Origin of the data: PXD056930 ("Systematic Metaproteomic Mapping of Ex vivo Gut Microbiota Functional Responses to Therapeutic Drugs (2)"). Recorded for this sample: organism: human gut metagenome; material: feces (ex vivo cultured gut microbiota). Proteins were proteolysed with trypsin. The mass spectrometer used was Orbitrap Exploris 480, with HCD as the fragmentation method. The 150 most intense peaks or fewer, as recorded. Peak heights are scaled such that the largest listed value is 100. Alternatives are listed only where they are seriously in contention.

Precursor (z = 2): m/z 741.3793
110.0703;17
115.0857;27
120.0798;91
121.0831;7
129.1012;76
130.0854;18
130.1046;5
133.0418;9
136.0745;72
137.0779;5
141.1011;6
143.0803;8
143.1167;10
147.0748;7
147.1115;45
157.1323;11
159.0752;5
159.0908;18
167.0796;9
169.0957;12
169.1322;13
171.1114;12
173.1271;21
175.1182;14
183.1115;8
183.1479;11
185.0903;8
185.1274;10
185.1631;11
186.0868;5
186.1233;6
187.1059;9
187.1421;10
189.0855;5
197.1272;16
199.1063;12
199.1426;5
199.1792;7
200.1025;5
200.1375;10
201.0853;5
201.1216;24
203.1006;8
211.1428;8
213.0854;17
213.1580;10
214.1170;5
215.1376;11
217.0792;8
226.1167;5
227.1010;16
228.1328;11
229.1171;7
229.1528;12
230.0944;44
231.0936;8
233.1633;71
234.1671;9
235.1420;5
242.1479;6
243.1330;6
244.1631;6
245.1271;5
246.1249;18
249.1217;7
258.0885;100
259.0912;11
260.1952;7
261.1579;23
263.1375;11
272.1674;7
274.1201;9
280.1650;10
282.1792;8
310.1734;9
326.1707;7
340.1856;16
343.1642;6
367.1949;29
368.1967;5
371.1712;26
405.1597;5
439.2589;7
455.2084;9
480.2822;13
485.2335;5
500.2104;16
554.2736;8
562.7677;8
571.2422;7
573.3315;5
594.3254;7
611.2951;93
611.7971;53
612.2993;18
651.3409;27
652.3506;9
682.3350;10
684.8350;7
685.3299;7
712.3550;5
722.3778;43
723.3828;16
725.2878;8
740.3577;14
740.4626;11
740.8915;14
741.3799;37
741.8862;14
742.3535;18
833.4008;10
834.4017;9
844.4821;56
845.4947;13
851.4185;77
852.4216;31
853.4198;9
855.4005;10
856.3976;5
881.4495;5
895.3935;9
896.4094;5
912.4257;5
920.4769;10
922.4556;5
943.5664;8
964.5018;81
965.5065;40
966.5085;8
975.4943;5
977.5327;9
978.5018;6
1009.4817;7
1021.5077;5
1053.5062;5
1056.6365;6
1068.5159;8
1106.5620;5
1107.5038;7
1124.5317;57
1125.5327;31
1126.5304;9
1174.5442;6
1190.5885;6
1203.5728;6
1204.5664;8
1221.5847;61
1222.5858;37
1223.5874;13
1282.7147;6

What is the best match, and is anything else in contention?
IFPC(cam)IEAGNIGYK (confident, 99%)

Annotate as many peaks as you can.
y1 147.1115
y2 310.1734
y3 367.1949
y4 480.2822
y5 594.3254
y6 651.3409
y6 2+ 326.1707
y7 722.3778
y8 851.4185
y9 964.5018
y10 1124.5317
y10 2+ 562.7677
y11 1221.5847
y11 2+ 611.2951
y12 2+ 684.8350
b2 261.1579
y1-H2O 129.1012
y1-NH3 130.0854
y8-H2O 833.4008
y10-NH3 1107.5038
y11-H2O 1203.5728
y11-NH3 1204.5664
a2 233.1633
internal-IG-CO 143.1167
internal-IG 171.1114
internal-NI-CO 200.1375
internal-EA 201.0853
internal-IE-CO 215.1376
internal-NI 228.1328
internal-PC(cam)-CO 230.0944
internal-IE 243.1330
internal-FP 245.1271
internal-C(cam)I-CO 246.1249
internal-PC(cam) 258.0885
internal-C(cam)I 274.1201
internal-PC(cam)I 371.1712
internal-PC(cam)IE 500.2104
F immonium 120.0798
C(cam) immonium 133.0418
Y immonium 136.0745
F immonium isotope 121.0831
y1-H2O isotope 130.1046
Y immonium isotope 137.0779
a2 isotope 234.1671
internal-PC(cam) isotope 259.0912
y3 isotope 368.1967
y11 2+ isotope 611.7971
y11 2+ 2nd isotope 612.2993
y7 isotope 723.3828
y8-H2O isotope 834.4017
y8 isotope 852.4216
y8 2nd isotope 853.4198
y9 isotope 965.5065
y9 2nd isotope 966.5085
y10 isotope 1125.5327
y10 2nd isotope 1126.5304
y11 isotope 1222.5858
y11 2nd isotope 1223.5874

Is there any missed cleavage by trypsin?
It has none.

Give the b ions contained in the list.
b2.

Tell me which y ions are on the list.
y1, y2, y3, y4, y5, y6, y7, y8, y9, y10, y11 and y12.